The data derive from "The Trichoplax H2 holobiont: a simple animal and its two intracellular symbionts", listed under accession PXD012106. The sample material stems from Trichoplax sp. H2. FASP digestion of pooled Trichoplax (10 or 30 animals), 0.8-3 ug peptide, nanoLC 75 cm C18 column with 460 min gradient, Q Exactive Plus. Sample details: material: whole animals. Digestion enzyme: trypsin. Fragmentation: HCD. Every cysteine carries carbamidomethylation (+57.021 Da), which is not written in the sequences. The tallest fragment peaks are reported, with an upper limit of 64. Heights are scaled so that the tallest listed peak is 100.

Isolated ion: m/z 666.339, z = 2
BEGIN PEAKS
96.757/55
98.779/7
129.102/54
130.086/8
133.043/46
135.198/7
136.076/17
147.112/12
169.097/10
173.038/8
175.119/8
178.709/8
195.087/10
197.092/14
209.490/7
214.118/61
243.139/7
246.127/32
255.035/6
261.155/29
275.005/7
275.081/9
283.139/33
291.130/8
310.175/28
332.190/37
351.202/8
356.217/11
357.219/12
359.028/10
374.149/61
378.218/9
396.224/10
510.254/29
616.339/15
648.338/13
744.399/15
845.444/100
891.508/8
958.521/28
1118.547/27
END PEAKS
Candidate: VNCITQANVANK (0.99)
Elemental formula: C54H94N18O19S
Explained intensity: 58%
Cleavages seen: 8 of 11
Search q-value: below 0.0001
Protein: Thioredoxin domain-containing protein (TRIADDRAFT_37324, B3RRE2)
What each peak is:
y8	845.444
b2	214.118
b3	374.149
y1-H2O	129.102
imm. C(cam)	133.043
y3	332.190
y2	261.155
y9	958.521
y10	1118.547
y7	744.399
y6	616.339
b2-NH3	197.092
y1	147.112
internal NC	275.081
y1-NH3	130.086